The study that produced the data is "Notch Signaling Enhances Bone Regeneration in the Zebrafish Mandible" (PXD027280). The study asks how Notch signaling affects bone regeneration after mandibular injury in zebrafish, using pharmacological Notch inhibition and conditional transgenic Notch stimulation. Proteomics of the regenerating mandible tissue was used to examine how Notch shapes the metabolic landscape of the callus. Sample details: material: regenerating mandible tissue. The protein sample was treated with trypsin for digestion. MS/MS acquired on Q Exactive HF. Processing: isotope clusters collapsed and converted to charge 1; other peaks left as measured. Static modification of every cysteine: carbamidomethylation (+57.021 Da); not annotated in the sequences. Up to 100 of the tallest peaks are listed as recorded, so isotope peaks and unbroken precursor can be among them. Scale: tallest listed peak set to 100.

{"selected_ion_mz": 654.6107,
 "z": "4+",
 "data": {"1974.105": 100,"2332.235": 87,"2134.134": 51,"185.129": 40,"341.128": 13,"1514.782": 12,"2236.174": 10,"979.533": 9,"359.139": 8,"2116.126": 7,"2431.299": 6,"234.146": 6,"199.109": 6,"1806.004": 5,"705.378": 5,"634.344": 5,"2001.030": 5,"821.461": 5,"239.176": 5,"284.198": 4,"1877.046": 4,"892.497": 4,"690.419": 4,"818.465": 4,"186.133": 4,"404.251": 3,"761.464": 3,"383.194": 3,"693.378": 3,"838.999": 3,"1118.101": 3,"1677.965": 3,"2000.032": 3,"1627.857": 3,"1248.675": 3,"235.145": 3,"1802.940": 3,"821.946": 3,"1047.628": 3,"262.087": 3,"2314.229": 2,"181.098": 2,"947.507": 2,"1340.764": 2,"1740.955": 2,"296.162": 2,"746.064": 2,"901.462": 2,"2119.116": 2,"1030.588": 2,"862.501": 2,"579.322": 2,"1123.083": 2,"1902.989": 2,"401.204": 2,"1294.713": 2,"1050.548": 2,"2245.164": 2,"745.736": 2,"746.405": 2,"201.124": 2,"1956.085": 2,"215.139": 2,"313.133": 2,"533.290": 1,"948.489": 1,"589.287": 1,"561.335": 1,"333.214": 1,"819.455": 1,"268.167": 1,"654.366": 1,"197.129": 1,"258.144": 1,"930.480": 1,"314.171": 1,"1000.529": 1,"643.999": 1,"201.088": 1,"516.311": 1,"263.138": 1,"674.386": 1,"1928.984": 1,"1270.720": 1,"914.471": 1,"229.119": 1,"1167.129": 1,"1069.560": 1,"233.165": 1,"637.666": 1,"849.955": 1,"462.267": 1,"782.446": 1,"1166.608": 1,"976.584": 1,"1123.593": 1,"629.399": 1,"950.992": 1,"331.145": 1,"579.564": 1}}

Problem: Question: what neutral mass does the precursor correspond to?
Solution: That works out to 2614.414 Da: (m/z − 1.00728) × 4.

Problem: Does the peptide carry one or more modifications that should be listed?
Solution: No modification to report.

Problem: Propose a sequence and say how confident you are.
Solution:
1. IAVPTCPAELLRPIHEIATEAVSK [0.99]

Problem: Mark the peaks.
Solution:
181.098 internal PT-H2O
185.129 b_2+
186.133 b_2+ M+1
197.129 internal VP
199.109 internal PT
201.088 internal AE
234.146 y_2+
258.144 y_5-H2O++
262.087 internal TC
268.167 internal AVP
284.198 b_3+
296.162 internal AEL-H2O
314.171 internal AEL
333.214 y_3+
341.128 internal PTC-H2O
359.139 internal PTC
401.204 internal TEAV
404.251 y_4+
533.290 y_5+
634.344 y_6+
705.378 y_7+
745.736 y_20+++
746.064 y_20+++ M+1
746.405 y_20+++ M+2
782.446 y_14++
818.465 y_8+
838.999 y_15++
930.480 y_9-NH3+
947.507 y_9+
1118.101 y_20++
1166.608 y_21++
1294.713 y_12+
1806.004 y_16+
1877.046 y_17+
1956.085 y_18-H2O+
1974.105 y_18+
2116.126 y_19-H2O+
2134.134 y_19+
2314.229 y_21-H2O+
2332.235 y_21+
2431.299 y_22+

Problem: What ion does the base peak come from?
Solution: m/z 1974.105 = y_18+; the last 18 residues (PAELLRPIHEIATEAVSK), charge 1+.

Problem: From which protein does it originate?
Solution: Vitellogenin 4 precursor (vtg4, A0A8M1NAN4), residues 448 to 471.

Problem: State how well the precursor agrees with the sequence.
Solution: Using the theoretical m/z of 654.6111, one obtains an error of -0.6 ppm.